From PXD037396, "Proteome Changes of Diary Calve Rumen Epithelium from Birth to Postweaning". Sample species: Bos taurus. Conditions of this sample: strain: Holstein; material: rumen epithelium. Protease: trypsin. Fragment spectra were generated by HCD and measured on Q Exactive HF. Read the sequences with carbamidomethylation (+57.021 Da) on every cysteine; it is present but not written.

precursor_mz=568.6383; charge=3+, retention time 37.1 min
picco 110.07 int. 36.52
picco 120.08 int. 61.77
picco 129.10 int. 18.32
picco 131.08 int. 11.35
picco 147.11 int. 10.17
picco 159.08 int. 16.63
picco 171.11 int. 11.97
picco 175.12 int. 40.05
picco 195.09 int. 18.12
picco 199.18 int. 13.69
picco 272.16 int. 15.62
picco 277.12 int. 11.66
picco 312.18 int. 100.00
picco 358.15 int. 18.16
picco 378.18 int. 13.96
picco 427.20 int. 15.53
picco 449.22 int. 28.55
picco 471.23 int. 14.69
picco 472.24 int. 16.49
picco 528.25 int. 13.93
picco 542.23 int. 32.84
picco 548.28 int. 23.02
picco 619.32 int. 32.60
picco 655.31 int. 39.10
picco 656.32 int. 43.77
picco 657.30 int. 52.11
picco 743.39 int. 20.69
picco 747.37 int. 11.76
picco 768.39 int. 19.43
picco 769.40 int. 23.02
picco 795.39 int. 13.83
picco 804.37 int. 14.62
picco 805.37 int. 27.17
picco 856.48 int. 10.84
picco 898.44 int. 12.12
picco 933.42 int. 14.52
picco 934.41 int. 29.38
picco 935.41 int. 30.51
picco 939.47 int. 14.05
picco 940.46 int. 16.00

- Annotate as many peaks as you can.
  m/z 129.10: y1-H2O
m/z 131.08: a2
m/z 147.11: y1
m/z 159.08: b2
m/z 272.16: b3
m/z 378.18: y3
m/z 449.22: y4
m/z 472.24: int(LKDD)
m/z 548.28: y5
m/z 619.32: y6
m/z 743.39: b7
m/z 856.48: b8

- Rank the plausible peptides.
  SALLKDDITQAVACAK (confidence 99%)